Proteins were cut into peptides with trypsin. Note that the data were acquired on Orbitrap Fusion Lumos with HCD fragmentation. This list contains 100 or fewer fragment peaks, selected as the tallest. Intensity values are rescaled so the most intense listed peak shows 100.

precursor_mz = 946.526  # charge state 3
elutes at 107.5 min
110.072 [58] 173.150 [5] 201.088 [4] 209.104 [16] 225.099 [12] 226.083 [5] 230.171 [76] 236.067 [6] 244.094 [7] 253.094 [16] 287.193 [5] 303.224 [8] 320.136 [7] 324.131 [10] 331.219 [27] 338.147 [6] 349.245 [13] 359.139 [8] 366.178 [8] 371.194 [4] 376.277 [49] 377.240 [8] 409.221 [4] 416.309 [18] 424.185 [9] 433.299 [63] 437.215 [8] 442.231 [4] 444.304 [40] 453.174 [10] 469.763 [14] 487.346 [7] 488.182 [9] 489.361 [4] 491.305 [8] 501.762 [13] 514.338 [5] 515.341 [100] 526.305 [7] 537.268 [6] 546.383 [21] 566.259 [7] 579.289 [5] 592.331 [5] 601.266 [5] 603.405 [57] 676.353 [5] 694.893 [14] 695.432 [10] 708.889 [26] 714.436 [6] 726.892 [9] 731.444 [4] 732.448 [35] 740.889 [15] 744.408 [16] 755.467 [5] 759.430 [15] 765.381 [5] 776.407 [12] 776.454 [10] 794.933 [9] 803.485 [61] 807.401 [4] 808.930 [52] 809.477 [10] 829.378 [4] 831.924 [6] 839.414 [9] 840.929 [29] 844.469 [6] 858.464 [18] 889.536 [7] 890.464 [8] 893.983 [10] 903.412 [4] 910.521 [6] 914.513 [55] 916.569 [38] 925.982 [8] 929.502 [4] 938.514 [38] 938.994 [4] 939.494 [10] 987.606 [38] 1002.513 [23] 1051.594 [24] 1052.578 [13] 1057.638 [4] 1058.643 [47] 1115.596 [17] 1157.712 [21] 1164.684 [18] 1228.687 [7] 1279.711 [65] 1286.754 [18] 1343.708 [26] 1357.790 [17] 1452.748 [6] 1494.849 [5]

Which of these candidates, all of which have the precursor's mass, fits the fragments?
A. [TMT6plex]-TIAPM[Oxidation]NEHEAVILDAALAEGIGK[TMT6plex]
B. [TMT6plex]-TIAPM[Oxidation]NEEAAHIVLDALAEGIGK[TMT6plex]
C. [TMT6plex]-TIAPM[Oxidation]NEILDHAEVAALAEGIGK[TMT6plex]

Selected: C, [TMT6plex]-TIAPM[Oxidation]NEILDHAEVAALAEGIGK[TMT6plex]. Match counts for b and y ions: 18 for A, 15 for B and 26 for C.

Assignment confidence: very strong, 99%
Fragment annotation: 110.072 [H immonium]; 201.088 [AE internal]; 209.104 [HA internal]; 225.099 [DH-CO internal]; 226.083 [NE-H2O internal]; 230.171 [tag ion]; 244.094 [NE internal]; 253.094 [DH internal]; 303.224 [a_1]; 320.136 [HAE-H2O internal]; 324.131 [DHA internal]; 331.219 [b_1]; 338.147 [HAE internal]; 359.139 [PM[Oxidation]N internal]; 366.178 [LDH internal]; 371.194 [AEVA internal]; 376.277 [y_1]; 416.309 [a_2]; 433.299 [y_2]; 437.215 [LDHA internal]; 444.304 [b_2]; 453.174 [DHAE internal]; 487.346 [a_3]; 488.182 [PM[Oxidation]NE internal]; 515.341 [b_3]; 546.383 [y_3]; 601.266 [PM[Oxidation]NEI internal]; 603.405 [y_4]; 695.432 [b_5-CH4SO]; 714.436 [y_5-H2O]; 732.448 [y_5]; 740.889 [b_11^2]; 759.430 [b_5]; 776.407 [b_12^2]; 803.485 [y_6]; 809.477 [b_6-CH4SO]; 831.924 [b_13-H2O^2]; 840.929 [b_13^2]; 890.464 [b_14^2]; 916.569 [y_7]; 925.982 [b_15^2]; 938.514 [b_7-CH4SO]; 987.606 [y_8]; 1002.513 [b_7]; 1058.643 [y_9]; 1115.596 [b_8]; 1157.712 [y_10]; 1164.684 [b_9-CH4SO]; 1228.687 [b_9]; 1279.711 [b_10-CH4SO]; 1286.754 [y_11]; 1343.708 [b_10]; 1357.790 [y_12]; 1494.849 [y_13]